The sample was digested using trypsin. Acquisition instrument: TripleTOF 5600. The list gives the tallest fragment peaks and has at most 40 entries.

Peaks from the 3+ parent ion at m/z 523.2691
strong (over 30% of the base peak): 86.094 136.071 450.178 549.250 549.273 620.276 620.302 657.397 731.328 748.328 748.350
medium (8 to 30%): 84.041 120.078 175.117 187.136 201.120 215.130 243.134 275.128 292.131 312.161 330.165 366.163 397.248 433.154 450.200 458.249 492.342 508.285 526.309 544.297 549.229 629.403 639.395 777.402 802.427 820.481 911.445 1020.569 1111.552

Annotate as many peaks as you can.
  175.117 y1 +R
  450.178 y3 +C[+57.0215]D
  549.250 y4 +V
  275.128 y4 2+
  620.276 y5 +A
  748.350 y6 +Q
  544.297 b5
  433.154 y3-NH3
  731.328 y6-NH3
  366.163 y6-NH3 2+
  802.427 b7-H2O
  330.165 int(LES)
  86.094 imm(L/I)

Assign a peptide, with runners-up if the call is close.
1. LTLESLYQAVC[+57.0215]DR, 99%

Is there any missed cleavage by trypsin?
There are none.

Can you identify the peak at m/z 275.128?
The ion y4 2+ gives the peak at m/z 275.128; it corresponds to the last 4 residues (VCDR), charge 2+.